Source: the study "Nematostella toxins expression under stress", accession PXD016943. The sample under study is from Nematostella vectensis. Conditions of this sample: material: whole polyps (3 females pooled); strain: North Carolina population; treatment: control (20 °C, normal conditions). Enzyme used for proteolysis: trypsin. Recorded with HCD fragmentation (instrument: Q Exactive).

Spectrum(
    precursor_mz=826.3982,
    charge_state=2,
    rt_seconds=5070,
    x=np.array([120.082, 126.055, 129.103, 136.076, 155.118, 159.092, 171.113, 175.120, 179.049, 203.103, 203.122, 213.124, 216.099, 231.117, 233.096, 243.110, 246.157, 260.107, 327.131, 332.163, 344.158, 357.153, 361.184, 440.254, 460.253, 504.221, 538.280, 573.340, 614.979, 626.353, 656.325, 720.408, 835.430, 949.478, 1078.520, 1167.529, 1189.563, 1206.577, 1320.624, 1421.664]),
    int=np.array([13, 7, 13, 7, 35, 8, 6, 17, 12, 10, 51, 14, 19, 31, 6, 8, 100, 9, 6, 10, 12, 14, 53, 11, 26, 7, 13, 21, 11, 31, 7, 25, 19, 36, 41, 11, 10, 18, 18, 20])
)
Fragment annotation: 175.120 is y1, 246.157 is y2, 361.184 is y3, 460.253 is y4, 573.340 is y5, 720.408 is y6, 835.430 is y7, 949.478 is y8, 1078.520 is y9, 1206.577 is y10, 1320.624 is y11, 1421.664 is y12, 231.117 is b2, 332.163 is b3, 344.158 is y3-17, 1189.563 is y10-17, 203.122 is a2, 216.099 is internal TN, 233.096 is internal MT, 243.110 is internal NQ, 120.082 is F immonium
Assignment: VMTNQENDFLVDAR [0.99]
Mods: none | Elemental formula: C69H110N20O25S | Theoretical neutral mass: 1650.7672 Da | Mass error: +8.9 ppm | Bonds covered: 12 of 13 | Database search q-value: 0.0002 | Source protein: Calponin-homology (CH) domain-containing protein (NEMVEDRAFT_v1g239614, A7RNL3) | Taxon: Nematostella vectensis | Measured neutral mass: 1650.782 Da | Order not shown by the fragments: V1-M2